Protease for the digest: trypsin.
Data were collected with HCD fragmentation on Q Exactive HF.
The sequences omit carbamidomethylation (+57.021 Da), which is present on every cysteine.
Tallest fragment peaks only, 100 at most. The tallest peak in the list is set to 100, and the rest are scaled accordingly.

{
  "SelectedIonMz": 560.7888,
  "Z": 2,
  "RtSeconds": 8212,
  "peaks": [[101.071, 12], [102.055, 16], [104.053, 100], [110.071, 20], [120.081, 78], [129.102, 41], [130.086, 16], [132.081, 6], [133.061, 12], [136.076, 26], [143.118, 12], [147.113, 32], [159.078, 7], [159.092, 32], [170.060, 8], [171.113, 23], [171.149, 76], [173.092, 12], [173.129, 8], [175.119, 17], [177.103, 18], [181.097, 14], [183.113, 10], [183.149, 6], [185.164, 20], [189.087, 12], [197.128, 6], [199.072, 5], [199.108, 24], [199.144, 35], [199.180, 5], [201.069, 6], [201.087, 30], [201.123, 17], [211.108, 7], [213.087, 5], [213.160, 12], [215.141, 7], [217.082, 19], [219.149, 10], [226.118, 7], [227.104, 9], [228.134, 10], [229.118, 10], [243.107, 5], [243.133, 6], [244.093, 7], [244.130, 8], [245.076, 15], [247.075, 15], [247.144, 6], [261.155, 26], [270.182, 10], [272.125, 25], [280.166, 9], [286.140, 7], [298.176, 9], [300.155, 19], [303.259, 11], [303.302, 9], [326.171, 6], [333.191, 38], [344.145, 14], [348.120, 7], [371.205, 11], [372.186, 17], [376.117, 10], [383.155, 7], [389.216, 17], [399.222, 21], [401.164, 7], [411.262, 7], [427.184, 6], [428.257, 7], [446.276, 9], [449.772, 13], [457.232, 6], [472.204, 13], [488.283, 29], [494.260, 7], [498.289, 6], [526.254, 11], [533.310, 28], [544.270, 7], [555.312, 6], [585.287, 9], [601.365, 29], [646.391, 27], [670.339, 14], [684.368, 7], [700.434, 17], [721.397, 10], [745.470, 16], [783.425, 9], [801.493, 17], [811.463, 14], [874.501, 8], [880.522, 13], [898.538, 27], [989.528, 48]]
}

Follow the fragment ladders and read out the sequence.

The precursor at m/z 560.7888, charge 2+, has a neutral mass of 1119.563 Da.

Beginning at water plus a proton (19.018), read the y ions from the C-terminus:
y1 147.113: +128.095 = K
y2 333.191: +186.078 = W
y3 446.276: +113.085 = L/I
y4 533.310: +87.034 = S
y5 646.391: +113.081 = L/I
y7 874.501: +228.110 = possibly D + L/I, or E + V, or M + P (order not shown)
y8 989.528: +115.027 = a mass that would fit D
Subtract the last y ion from the whole peptide (MH+): 131.04 = M

Here is the b series, read from the N-terminus and starting from a proton (1.007):
b2 247.075: +246.068 = possibly D + M (order not shown)
b3 376.117: +129.042 = E

From b 376.117, y 646.391 and the neutral mass: 99.07 = V

What the steps support is M{115.027}EVLSLWK; they leave the rest open. Mass does not tell L from I, so L stands for either.

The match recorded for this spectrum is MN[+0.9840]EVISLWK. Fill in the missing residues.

- N[+0.9840]: calculated 115.027, observed 115.027
The peptide's calculated mass is 1119.563 Da.

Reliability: 0.99
Fragment ions: 102.06: immonium E, 104.05: immonium M, 129.10: y1-18, 130.09: y1-17, 147.11: y1, 159.09: immonium W, 247.08: b2, 333.19: y2, 344.15: internal N[+0.9840]EV, 348.12: a3, 376.12: b3, 446.28: y3, 457.23: internal N[+0.9840]EVI, 533.31: y4, 646.39: y5, 874.50: y7, 989.53: y8